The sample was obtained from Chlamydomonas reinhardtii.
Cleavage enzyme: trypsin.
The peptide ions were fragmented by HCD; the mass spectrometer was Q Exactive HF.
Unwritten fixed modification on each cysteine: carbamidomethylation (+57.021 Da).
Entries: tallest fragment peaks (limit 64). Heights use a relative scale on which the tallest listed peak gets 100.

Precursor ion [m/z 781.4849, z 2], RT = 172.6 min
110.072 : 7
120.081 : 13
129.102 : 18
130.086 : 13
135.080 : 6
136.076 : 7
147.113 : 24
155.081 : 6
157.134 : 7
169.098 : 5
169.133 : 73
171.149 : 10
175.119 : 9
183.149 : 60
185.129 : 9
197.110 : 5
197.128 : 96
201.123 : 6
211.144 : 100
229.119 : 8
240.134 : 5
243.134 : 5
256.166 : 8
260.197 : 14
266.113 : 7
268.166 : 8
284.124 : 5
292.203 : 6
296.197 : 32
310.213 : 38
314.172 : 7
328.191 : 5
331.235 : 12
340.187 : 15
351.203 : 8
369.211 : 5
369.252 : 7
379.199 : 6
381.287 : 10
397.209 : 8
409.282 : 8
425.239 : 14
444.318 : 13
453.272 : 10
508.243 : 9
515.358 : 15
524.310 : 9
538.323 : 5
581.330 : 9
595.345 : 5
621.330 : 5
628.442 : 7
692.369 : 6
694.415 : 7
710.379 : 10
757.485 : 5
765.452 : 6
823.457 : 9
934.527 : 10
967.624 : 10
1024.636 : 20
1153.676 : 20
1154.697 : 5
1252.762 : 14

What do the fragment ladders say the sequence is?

The precursor has m/z 781.4849 and charge 2+, which gives a neutral mass of 1560.955 Da.

y ladder as read from the C-terminus, with water plus a proton (19.018) as the base:
y1 147.113: +128.095 = K
y2 260.197: +113.084 = L/I
y3 331.235: +71.038 = A
y4 444.318: +113.083 = L/I
y5 515.358: +71.040 = A
y6 628.442: +113.084 = L/I
y7 757.485: +129.043 = E
y9 967.624: +210.139 = possibly L/I + P (order not shown)
y10 1024.636: +57.012 = G
y11 1153.676: +129.040 = E
y12 1252.762: +99.086 = V
MH+ - last y ion: 309.20 = a gap, left open

b fragments, read from the N-terminus, starting with one proton (1.007):
b2 211.144: +210.137 = possibly L/I + P (order not shown)
b3 310.213: +99.069 = V
b4 409.282: +99.069 = V
b5 538.323: +129.041 = E
b6 595.345: +57.022 = G
b ion 934.527: +339.182 = a gap, left open

These steps get as far as {210.137}VVEG{210.139}ELALALK, leaving the gaps open. L = Leu or Ile.

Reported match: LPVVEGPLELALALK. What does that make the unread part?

LP weighs 210.137, for the gap of 210.137.
PL weighs 210.137, for the gap of 210.139.
Calculated mass 1560.949 Da; observed 1560.955 Da.

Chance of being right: 99%
Marked peaks:
y1: 147.113
y2: 260.197
y3: 331.235
y4: 444.318
y5: 515.358
y6: 628.442
y7: 757.485
y9: 967.624
y10: 1024.636
y11: 1153.676
y12: 1252.762
b2: 211.144
b3: 310.213
b4: 409.282
b5: 538.323
b6: 595.345
b9: 934.527
y1-H2O: 129.102
y1-NH3: 130.086
b3-H2O: 292.203
a2: 183.149
a4: 381.287
int(GP): 155.081
int(LA-CO): 157.134
int(PV-CO): 169.133
int(LA): 185.129
int(PV): 197.128
int(VE-CO): 201.123
int(VE): 229.119
int(LE): 243.134
int(ALA): 256.166
int(EGP-H2O): 266.113
int(GPL): 268.166
int(EGP): 284.124
int(PVV): 296.197
int(ELA): 314.172
int(PLE): 340.187
int(LALA): 369.252
int(EGPL): 397.209
int(PVVE): 425.239
int(PLEL): 453.272
int(PLELA): 524.310